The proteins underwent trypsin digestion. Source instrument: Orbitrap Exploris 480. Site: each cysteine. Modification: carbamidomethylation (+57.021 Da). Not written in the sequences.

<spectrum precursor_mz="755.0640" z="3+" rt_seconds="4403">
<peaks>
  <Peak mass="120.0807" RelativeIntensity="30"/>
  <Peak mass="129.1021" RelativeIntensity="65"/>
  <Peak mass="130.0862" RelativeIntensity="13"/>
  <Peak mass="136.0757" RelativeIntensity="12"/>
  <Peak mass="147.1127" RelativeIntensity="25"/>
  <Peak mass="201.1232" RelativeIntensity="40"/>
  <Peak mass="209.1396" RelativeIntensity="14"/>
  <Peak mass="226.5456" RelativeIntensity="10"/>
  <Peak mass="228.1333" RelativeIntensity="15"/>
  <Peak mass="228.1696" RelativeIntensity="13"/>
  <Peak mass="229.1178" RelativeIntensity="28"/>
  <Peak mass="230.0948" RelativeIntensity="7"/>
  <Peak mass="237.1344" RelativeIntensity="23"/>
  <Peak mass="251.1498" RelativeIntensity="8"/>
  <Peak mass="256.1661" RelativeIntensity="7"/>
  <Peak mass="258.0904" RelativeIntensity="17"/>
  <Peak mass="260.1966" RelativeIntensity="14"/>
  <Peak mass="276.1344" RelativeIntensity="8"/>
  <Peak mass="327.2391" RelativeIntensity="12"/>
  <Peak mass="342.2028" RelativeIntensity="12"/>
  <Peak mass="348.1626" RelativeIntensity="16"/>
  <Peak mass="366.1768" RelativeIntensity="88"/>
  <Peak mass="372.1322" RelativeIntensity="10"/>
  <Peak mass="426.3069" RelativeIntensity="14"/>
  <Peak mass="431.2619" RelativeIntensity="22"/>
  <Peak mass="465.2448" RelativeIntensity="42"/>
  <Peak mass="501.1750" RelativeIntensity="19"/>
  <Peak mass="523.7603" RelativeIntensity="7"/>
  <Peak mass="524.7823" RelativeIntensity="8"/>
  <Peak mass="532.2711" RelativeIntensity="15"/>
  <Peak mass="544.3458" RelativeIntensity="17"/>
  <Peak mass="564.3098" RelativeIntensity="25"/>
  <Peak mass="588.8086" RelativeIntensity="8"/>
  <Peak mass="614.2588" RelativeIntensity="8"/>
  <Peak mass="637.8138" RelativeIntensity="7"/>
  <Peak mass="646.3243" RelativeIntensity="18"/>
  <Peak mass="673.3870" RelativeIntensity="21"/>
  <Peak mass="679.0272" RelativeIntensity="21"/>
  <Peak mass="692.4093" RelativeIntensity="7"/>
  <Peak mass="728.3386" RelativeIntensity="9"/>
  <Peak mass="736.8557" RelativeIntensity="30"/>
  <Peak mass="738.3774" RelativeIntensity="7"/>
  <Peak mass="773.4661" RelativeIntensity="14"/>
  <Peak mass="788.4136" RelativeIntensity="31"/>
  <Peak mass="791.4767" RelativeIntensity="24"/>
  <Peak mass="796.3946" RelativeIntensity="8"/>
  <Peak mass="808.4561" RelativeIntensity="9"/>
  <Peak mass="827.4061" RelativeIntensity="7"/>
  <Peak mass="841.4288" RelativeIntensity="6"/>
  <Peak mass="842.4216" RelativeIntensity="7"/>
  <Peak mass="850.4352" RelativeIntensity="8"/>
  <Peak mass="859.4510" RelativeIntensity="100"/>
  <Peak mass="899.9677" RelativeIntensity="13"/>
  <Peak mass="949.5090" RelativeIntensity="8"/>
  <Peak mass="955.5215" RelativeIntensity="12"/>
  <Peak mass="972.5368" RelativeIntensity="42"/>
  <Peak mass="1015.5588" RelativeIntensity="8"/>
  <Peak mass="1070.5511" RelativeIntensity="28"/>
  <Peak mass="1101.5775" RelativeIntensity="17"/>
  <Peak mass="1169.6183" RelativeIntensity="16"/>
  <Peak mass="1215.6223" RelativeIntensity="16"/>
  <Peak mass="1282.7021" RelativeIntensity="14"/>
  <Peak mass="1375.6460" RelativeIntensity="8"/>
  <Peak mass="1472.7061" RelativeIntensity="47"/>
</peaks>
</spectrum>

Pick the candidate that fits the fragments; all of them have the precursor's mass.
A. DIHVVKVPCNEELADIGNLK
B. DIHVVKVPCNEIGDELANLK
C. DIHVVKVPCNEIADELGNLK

Best fit: C

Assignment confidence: 0.99
Annotated peaks: 859.4510 (y8) | 366.1768 (b3) | 129.1021 (y1-H2O) | 1472.7061 (y13) | 972.5368 (y9) | 465.2448 (b4) | 201.1232 (a2) | 788.4136 (y7) | 736.8557 (y13++) | 229.1178 (b2) | 147.1127 (y1) | 564.3098 (b5) | 791.4767 (b7) | 237.1344 (HV internal) | 431.2619 (y4) | 673.3870 (y6) | 679.0272 (y18+++) | 501.1750 (PCNE internal) | 646.3243 (b11++) | 258.0904 (PC internal) | 544.3458 (y5) | 1101.5775 (y10) | 1215.6223 (y11) | 348.1626 (b3-H2O) | 228.1333 (NL internal) | 426.3069 (VVKV internal) | 773.4661 (b7-H2O) | 260.1966 (y2) | 209.1396 (HV-CO internal) | 899.9677 (y16++) | 130.0862 (y1-NH3) | 228.1696 (VK internal) | 327.2391 (VVK internal) | 372.1322 (PCN internal) | 728.3386 (y13-NH3++) | 1375.6460 (y12) | 614.2588 (PCNEI internal) | 251.1498 (IH internal) | 949.5090 (y17++) | 524.7823 (b9++) | 850.4352 (y15++) | 230.0948 (PC-CO internal) | 738.3774 (b13++) | 692.4093 (b6) | 842.4216 (y8-NH3) | 637.8138 (b11-NH3++)